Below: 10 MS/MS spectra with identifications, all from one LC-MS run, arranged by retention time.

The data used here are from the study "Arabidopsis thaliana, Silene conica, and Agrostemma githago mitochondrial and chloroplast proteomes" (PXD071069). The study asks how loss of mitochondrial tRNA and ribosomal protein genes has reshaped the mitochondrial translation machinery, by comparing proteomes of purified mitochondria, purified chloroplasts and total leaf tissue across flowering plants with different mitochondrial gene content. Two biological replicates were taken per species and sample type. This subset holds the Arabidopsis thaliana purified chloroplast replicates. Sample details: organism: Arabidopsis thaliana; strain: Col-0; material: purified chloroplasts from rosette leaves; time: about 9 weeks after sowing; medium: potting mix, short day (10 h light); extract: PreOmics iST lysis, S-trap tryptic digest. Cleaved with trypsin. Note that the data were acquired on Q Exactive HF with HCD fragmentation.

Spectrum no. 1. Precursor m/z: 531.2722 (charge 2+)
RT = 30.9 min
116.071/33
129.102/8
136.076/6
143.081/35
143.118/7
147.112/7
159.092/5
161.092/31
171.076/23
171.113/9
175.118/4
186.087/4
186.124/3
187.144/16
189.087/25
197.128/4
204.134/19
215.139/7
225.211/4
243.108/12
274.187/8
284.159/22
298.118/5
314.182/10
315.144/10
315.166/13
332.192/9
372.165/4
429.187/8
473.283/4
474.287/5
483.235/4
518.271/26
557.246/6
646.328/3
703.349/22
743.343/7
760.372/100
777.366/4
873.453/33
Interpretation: STLGGQWQGK
How sure: very high, 99%
Mods: none; Molecular formula: C46H72N14O15; Matched intensity: 79%; Observed mass: 1060.530 Da; Order not shown by the fragments: S1-T2
Fragment assignments: y1-H2O (129.10) | internal-LG-CO (143.12) | y1 (147.11) | immonium W (159.09) | a2 (161.09) | b2-H2O (171.08) | internal-LG (171.11) | internal-GQ (186.09) | y2-H2O (186.12) | internal-TL-CO (187.14) | b2 (189.09) | internal-TL-H2O (197.13) | y2 (204.13) | internal-TL (215.14) | internal-GGQ (243.11) | b3-H2O (284.16) | y3-H2O (314.18) | internal-QW (315.14) | y3-NH3 (315.17) | y3 (332.19) | internal-GQW (372.17) | internal-GGQW (429.19) | y4 (518.27) | y5 (646.33) | y6 (703.35) | y7-NH3 (743.34) | y7 (760.37) | y8 (873.45)

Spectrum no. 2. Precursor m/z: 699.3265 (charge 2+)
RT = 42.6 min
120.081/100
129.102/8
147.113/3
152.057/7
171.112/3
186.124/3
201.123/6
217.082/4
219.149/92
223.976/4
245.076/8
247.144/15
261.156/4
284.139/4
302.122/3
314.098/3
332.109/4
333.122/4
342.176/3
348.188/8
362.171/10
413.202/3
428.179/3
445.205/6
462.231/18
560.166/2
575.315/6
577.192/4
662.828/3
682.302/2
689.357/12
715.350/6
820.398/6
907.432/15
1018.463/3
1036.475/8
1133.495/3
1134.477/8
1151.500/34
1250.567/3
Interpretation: FVDESMNINSNK
How sure: high, 90%
Mods: none; Molecular formula: C58H92N16O22S; Matched intensity: 88%; Observed mass: 1396.638 Da; Order not shown by the fragments: none
Fragment assignments: immonium F (120.08) | y1-H2O (129.10) | y1 (147.11) | internal-ES (217.08) | a2 (219.15) | internal-DE (245.08) | b2 (247.14) | y2 (261.16) | internal-DES-H2O (314.10) | internal-DES (332.11) | internal-SMN (333.12) | internal-NIN (342.18) | y3 (348.19) | b3 (362.17) | y4-NH3 (445.21) | y4 (462.23) | y5 (575.32) | y6 (689.36) | y7 (820.40) | y8 (907.43) | y9-H2O (1018.46) | y9 (1036.48) | y10-H2O (1133.50) | y10-NH3 (1134.48) | y10 (1151.50) | y11 (1250.57)

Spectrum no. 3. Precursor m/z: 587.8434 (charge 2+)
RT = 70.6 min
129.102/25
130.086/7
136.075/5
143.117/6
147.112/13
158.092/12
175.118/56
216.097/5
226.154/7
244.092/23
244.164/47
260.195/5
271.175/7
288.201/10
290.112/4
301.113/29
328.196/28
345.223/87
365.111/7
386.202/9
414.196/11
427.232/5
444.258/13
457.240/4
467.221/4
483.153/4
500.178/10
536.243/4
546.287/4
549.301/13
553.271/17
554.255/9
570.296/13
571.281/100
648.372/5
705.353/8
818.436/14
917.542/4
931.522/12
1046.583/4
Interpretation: KEGGYGLIIPK
How sure: very high, 99%
Mods: none; Molecular formula: C55H91N13O15; Matched intensity: 22%; Observed mass: 1173.672 Da; Order not shown by the fragments: G3-L7
Fragment assignments: y1-H2O (129.10) | y1-NH3 (130.09) | immonium Y (136.08) | y1 (147.11) | y2-H2O (226.15) | y2 (244.16) | b7 (705.35) | b8 (818.44) | y9 (917.54) | b9 (931.52) | y10 (1046.58)

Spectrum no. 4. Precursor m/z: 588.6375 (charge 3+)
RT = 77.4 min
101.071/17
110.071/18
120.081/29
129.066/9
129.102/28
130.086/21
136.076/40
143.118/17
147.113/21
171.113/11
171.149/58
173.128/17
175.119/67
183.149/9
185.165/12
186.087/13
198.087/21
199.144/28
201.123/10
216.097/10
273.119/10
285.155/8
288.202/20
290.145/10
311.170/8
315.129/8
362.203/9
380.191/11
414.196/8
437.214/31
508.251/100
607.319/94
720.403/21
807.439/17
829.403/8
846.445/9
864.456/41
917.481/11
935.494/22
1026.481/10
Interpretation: VVGQETSQAGSLVAFDR
How sure: very high, 99%
Mods: none; Molecular formula: C75H122N22O27; Matched intensity: 79%; Observed mass: 1762.891 Da; Order not shown by the fragments: G3-Q8
Fragment assignments: immonium Q (101.07) | immonium F (120.08) | internal-AG (129.07) | internal-VA-CO (143.12) | internal-VA (171.11) | a2 (171.15) | internal-SL-CO (173.13) | y1 (175.12) | internal-GQ (186.09) | internal-SQ-H2O (198.09) | b2 (199.14) | internal-SL (201.12) | internal-SQ (216.10) | y2-NH3 (273.12) | internal-VGQ (285.16) | y2 (290.15) | internal-GQE (315.13) | internal-VGQE (414.20) | y3 (437.21) | y4 (508.25) | y5 (607.32) | y6 (720.40) | y7 (807.44) | b8 (829.40) | y8-H2O (846.45) | y8 (864.46) | y9-H2O (917.48) | y9 (935.49) | b11-H2O (1026.48)

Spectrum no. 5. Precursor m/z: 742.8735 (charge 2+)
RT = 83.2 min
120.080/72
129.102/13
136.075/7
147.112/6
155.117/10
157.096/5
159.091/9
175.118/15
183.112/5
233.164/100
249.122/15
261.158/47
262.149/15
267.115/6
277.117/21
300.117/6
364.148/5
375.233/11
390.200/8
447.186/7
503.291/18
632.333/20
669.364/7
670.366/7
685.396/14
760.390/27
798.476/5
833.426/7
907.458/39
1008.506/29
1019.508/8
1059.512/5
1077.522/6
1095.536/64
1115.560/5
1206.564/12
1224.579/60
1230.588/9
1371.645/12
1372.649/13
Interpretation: IFESTFQEQLSR
How sure: very high, 99%
Mods: none; Molecular formula: C66H101N17O22; Matched intensity: 81%; Observed mass: 1483.732 Da; Order not shown by the fragments: none
Fragment assignments: immonium F (120.08) | y1 (175.12) | a2 (233.16) | internal-TF (249.12) | b2 (261.16) | y2 (262.15) | internal-FE (277.12) | internal-FES (364.15) | y3 (375.23) | b3 (390.20) | y4 (503.29) | y5 (632.33) | y6 (760.39) | y7 (907.46) | y8 (1008.51) | y9-H2O (1077.52) | y9 (1095.54) | b10-NH3 (1206.56) | y10 (1224.58) | y11 (1371.65) | y11 13C (1372.65)

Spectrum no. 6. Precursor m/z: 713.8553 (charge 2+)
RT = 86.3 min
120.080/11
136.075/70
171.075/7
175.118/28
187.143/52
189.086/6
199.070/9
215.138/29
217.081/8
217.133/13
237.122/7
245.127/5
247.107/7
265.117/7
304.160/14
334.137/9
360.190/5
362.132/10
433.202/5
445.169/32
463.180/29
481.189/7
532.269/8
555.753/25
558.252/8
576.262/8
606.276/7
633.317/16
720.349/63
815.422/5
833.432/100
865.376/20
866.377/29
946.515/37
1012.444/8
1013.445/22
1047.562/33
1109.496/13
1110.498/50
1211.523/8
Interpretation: ESYTILSTVEER
How sure: very high, 99%
Mods: none; Molecular formula: C61H99N15O24; Matched intensity: 67%; Observed mass: 1425.696 Da; Order not shown by the fragments: E1-S2
Fragment assignments: immonium Y (136.08) | y1 (175.12) | internal-TI-CO (187.14) | a2 (189.09) | b2-H2O (199.07) | internal-TI (215.14) | b2 (217.08) | internal-YT-CO (237.12) | internal-YT-H2O (247.11) | internal-YT (265.12) | y2 (304.16) | b3-H2O (362.13) | y3 (433.20) | b4-H2O (463.18) | b4 (481.19) | y4 (532.27) | b5-H2O (576.26) | y5 (633.32) | y6 (720.35) | y7-H2O (815.42) | y7 (833.43) | y8 (946.52) | y9 (1047.56)

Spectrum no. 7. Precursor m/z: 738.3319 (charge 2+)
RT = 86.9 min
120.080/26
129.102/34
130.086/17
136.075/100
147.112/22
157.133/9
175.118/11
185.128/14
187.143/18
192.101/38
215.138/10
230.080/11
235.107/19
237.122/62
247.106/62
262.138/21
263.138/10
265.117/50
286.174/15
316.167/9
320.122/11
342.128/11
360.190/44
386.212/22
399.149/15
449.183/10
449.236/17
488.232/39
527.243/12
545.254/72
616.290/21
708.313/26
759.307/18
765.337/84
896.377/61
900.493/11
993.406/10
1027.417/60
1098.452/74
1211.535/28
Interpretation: YTIAMMGYGPEDK
How sure: very high, 99%
Mods: none; Molecular formula: C65H98N14O21S2; Matched intensity: 82%; Observed mass: 1474.649 Da; Order not shown by the fragments: Y1-T2, P10-E11
Fragment assignments: y1-H2O (129.10) | y1-NH3 (130.09) | immonium Y (136.08) | y1 (147.11) | internal-IA-CO (157.13) | internal-IA (185.13) | internal-TI-CO (187.14) | internal-TI (215.14) | a2 (237.12) | b2-H2O (247.11) | y2 (262.14) | b2 (265.12) | internal-TIA (286.17) | internal-IAM (316.17) | internal-PED (342.13) | b3-H2O (360.19) | internal-GPED (399.15) | b4 (449.24) | y4 (488.23) | y5-H2O (527.24) | y5 (545.25) | y6 (708.31) | y7 (765.34) | y8 (896.38) | y9 (1027.42) | y10 (1098.45) | y11 (1211.54)

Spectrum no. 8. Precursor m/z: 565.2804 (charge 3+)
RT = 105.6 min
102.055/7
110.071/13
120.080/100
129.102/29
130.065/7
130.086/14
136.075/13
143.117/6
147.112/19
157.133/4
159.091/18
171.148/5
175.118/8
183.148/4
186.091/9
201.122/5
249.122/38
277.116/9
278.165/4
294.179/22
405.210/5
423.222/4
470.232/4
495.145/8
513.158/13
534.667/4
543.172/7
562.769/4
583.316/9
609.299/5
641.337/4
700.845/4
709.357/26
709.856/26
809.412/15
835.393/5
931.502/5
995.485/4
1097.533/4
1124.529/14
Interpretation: FEPSRELPEWEFK
How sure: very high, 99%
Mods: none; Molecular formula: C80H112N18O23; Matched intensity: 68%; Observed mass: 1692.819 Da; Order not shown by the fragments: F1-E2, P3-L7, P8-E9
Fragment assignments: immonium E (102.06) | immonium F (120.08) | y1-H2O (129.10) | y1-NH3 (130.09) | y1 (147.11) | immonium W (159.09) | a2 (249.12) | b2 (277.12) | y2 (294.18) | y3-H2O (405.21) | y3 (423.22) | b8-NH3^2+ (470.23) | internal-PSREL (583.32) | y4 (609.30) | y11-NH3^2+ (700.85) | y11^2+ (709.36) | y11^2+ 13C (709.86) | y6 (835.39)

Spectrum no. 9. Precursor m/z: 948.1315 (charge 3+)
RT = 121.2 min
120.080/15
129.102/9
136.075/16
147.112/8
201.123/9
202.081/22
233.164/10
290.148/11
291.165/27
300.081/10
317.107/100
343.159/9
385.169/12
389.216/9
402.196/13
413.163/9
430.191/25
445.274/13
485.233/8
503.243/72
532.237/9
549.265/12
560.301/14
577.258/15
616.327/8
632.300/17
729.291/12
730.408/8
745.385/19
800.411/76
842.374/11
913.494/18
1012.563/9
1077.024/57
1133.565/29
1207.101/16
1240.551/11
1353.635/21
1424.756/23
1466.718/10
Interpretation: SNDLFIGFNASDHPESVVLPSLPDGSK
How sure: very high, 99%
Mods: none; Molecular formula: C126H192N32O43; Matched intensity: 75%; Observed mass: 2841.373 Da; Order not shown by the fragments: S1-N2, G7-H13, P14-V17, P20-S21, P23-D24, G25-S26
Fragment assignments: immonium F (120.08) | y1-H2O (129.10) | y1 (147.11) | internal-SL (201.12) | b2 (202.08) | y3 (291.17) | b3-NH3 (300.08) | b3 (317.11) | internal-NDL (343.16) | a4 (402.20) | b4-NH3 (413.16) | b4 (430.19) | y5-H2O (485.23) | y5 (503.24) | a5 (549.27) | b5 (577.26) | y6 (616.33) | y8 (800.41) | y9 (913.49) | y10 (1012.56) | y21^2+ (1077.02) | y22^2+ (1133.57) | y23^2+ (1207.10) | y14 (1424.76)

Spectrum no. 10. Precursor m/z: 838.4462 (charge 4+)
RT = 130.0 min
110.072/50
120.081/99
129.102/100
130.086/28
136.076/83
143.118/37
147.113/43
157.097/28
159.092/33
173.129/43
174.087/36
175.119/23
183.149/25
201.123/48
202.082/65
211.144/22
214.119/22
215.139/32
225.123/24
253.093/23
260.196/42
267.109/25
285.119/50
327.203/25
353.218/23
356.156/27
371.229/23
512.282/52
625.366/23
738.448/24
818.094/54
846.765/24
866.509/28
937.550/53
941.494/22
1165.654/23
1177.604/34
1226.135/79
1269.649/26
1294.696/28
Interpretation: NSTAGVGLISPPPHHDIYSIEDLAQLIHDLK
How sure: high, 90%
Mods: none; Molecular formula: C150H236N40O47; Matched intensity: 73%; Observed mass: 3349.756 Da; Order not shown by the fragments: N1-S2, T3-I9, P12-I20, D22-L23, H28-D29
Fragment assignments: immonium H (110.07) | y1-H2O (129.10) | y1-NH3 (130.09) | immonium Y (136.08) | y1 (147.11) | internal-GV (157.10) | internal-IS-CO (173.13) | a2 (174.09) | internal-IS (201.12) | b2 (202.08) | internal-GVG (214.12) | internal-HD (253.09) | y2 (260.20) | b3-H2O (285.12) | internal-GVGL (327.20) | b4-H2O (356.16) | internal-GLIS (371.23) | y4 (512.28) | y5 (625.37) | y6 (738.45) | y22^3+ (846.77) | y7 (866.51) | y8 (937.55) | y10 (1165.65) | y20^2+ (1177.60) | y21^2+ (1226.14) | y22^2+ (1269.65) | y11 (1294.70)